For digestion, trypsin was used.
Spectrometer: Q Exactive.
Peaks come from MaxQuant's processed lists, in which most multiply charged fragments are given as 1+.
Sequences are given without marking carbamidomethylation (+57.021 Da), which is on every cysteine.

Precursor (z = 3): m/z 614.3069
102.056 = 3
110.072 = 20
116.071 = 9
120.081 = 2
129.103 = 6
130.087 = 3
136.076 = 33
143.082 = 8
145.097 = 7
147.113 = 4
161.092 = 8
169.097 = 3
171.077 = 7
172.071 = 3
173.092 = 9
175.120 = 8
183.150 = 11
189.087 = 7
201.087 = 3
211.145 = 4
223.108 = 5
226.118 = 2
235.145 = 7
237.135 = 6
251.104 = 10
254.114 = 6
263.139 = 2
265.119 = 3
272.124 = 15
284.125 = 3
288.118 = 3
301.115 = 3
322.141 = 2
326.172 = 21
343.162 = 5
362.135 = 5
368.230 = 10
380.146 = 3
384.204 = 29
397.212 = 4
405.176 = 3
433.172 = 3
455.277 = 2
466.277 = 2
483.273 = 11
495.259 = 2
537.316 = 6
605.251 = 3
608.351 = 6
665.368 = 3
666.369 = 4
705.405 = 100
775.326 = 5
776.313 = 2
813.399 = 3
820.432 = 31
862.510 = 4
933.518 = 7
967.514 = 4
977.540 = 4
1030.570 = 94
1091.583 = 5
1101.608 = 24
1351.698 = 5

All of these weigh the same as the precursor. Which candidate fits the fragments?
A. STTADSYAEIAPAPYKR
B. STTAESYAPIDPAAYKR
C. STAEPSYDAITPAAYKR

B

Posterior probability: 99%
Peaks accounted for:
705.405: y6
1030.570: y9
136.076: imm. Y
820.432: y7
1101.608: y10
326.172: internal PID
272.124: b3-H2O
183.150: internal PI-CO
251.104: internal SY
173.092: internal TA
161.092: a2
143.082: internal AA
175.120: y1
189.087: b2
171.077: b2-H2O
933.518: y8
145.097: internal TA-CO
537.316: y4
608.351: y5
362.135: internal ESY-H2O
223.108: internal SY-CO
343.162: b4-H2O
1351.698: y12
211.145: internal PI
380.146: internal ESY
169.097: internal AP
284.125: internal DPA
201.087: internal AE
102.056: imm. E
288.118: internal AES
322.141: internal SYA
466.277: y3